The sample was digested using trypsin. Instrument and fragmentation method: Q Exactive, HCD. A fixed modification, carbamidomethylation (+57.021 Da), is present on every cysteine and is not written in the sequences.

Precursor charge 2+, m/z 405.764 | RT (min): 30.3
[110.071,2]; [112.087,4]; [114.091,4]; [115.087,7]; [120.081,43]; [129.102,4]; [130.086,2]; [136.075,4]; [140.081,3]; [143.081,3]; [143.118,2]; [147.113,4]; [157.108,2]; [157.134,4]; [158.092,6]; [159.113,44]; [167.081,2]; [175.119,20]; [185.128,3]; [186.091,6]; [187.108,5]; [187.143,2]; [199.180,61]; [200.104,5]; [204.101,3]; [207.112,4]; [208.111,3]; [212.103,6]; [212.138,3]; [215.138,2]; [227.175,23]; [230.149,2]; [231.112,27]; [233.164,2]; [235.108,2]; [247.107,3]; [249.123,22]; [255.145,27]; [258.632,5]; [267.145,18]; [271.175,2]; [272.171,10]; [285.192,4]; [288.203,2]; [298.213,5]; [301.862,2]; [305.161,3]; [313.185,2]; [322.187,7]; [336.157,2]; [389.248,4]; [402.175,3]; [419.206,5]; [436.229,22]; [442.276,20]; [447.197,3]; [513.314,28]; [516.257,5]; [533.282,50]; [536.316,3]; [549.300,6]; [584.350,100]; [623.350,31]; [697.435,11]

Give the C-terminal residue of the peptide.
R, that is, arginine.

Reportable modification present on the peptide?
No, none.

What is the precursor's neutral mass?
From (m/z − 1.00728) × 2 we get 809.513 Da.

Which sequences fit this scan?
LLAAGLPR, 99%

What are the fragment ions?
mz,ion
584.350,y6
199.180,a2
513.314,y5
255.145,y2-NH3
227.175,b2
442.276,y4
175.119,y1
697.435,y7
272.171,y2
115.087,AA-CO internal
158.092,y1-NH3
298.213,b3
200.104,AAG internal
157.134,LA-CO internal
112.087,immonium R-NH3
143.081,AA internal
185.128,LA internal
313.185,LAAG internal
157.108,y1-H2O